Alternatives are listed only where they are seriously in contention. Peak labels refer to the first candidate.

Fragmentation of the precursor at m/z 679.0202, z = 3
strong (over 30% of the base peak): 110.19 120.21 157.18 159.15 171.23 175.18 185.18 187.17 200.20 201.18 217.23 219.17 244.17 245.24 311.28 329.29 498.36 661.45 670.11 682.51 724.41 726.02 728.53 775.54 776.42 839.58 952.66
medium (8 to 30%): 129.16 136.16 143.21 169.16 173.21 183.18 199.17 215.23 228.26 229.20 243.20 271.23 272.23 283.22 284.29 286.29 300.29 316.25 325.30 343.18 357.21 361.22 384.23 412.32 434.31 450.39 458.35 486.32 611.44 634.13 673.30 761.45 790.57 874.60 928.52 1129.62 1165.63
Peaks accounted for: imm H at 110.19, y1-H2O at 157.18, a2 at 159.15, b2-H2O at 169.16, y1 at 175.18, b2 at 187.17, y2-NH3 at 215.23, b3 at 244.17, y3-H2O at 343.18, b4 at 357.21, y3 at 361.22, a5 at 458.35, b5 at 486.32, y4 at 498.36, y5 at 611.44, y12 2+ at 634.13, precursor-H2O 3+ at 673.30, y13 2+ at 682.51, y6 at 724.41, y14 2+ at 726.02, y15 2+ at 775.54, y7 at 839.58, y8 at 952.66, y11 at 1165.63
Proposed sequence: AN[Deamidated]GLEVSPTGGVLDLIHEGR
Posterior probability: 98%
Calculated monoisotopic mass: 2034.0382 Da; Intensity explained: 43%; Source protein: UvsX protein (SPN3US_0216, G5DEV9); Neutral mass: 2034.039 Da; Order taken from the database: A1-N2, G10-V12, E18-G19

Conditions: Taxon: Salmonella phage SPN3US. Conditions of this sample: material: cells; medium: M9CA medium with glucose. Digested with trypsin. Data were collected on Orbitrap Fusion Lumos. Fragment tolerance: 0.5 m/z.